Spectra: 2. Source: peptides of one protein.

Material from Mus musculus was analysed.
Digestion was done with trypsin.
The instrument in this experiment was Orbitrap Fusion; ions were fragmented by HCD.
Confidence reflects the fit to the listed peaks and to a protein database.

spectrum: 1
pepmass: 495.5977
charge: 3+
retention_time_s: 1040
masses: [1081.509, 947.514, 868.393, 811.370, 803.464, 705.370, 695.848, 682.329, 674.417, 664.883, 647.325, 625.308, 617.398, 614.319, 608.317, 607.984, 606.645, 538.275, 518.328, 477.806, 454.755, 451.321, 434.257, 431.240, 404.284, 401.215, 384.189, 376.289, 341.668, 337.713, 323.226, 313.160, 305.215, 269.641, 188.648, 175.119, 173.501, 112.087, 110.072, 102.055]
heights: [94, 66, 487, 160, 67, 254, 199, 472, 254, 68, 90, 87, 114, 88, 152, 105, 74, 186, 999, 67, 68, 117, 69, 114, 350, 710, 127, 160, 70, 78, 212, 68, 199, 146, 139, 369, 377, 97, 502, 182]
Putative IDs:
#1 [TMTpro]-VNVGEGSHPER - firm
Assignments: y1 (175.119); y3 (401.215); y4 (538.275); y4 2+ (269.641); y5 (625.308); y5 2+ (313.160); y6 (682.329); y6 2+ (341.668); y7 (811.370); y8 (868.393); y10 (1081.509); b1 (404.284); b2 (518.328); b3 (617.398); b4 (674.417); b5 (803.464); b7 (947.514); y3-NH3 (384.189); b10-NH3 2+ (647.325); a1 (376.289); imm. E (102.055); imm. H (110.072); imm. R-NH3 (112.087); cleaved tag (305.215)

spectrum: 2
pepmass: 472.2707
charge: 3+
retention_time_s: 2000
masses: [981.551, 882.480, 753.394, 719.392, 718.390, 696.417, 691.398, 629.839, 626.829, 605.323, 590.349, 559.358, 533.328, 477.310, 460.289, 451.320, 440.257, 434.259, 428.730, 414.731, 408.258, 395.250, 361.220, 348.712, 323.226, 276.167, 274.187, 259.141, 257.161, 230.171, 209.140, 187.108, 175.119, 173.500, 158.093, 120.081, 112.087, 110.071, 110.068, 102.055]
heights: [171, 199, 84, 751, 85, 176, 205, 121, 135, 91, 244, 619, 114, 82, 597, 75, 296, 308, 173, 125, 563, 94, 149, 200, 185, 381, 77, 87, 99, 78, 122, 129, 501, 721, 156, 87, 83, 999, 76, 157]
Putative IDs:
#1 [TMTpro]-EVGEHVVSVR - firm
Assignments: y1 (175.119); y2 (274.187); y3 (361.220); y4 (460.289); y5 (559.358); y6 (696.417); y6 2+ (348.712); y8 (882.480); y9 (981.551); b1 (434.259); b2 (533.328); b3 (590.349); b4 (719.392); b5 2+ (428.730); y1-NH3 (158.093); y2-NH3 (257.161); a4 (691.398); VS internal (187.108); imm. E (102.055); imm. H (110.071); imm. R-NH3 (112.087)

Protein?
Filamin-C (Flnc, Q8VHX6).